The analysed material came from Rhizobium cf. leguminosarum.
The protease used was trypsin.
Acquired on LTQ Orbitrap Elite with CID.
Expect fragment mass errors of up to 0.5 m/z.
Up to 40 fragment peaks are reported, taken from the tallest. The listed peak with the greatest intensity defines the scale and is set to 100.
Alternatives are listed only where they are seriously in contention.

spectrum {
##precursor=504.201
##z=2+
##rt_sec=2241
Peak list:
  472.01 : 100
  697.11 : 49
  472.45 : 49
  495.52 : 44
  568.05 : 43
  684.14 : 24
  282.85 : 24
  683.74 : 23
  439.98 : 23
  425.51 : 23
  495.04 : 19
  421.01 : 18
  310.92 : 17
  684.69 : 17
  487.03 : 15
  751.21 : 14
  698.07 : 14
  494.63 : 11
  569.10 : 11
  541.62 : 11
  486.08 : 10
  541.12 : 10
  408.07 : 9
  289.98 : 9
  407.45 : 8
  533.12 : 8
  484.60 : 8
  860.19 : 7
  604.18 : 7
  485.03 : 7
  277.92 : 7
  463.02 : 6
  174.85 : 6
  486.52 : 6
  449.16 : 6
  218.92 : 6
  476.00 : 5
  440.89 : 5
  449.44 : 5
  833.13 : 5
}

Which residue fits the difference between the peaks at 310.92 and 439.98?
The spacing comes out at 129.06. That corresponds to glutamate (E), residue mass 129.04.

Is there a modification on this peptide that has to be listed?
Yes, the peptide bears oxidation on M1.

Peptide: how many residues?
Residue count: 7.

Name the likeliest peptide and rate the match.
M(+15.99)YEFMDR
Probability correct: 0.99

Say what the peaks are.
697.11,y5
495.52,precursor-H2O^2
568.05,y4
282.85,a2
439.98,b3
421.01,y3
310.92,b2
698.07,y5 iso1
569.10,y4 iso1
289.98,y2
860.19,y6
174.85,y1
440.89,b3 iso1
833.13,b6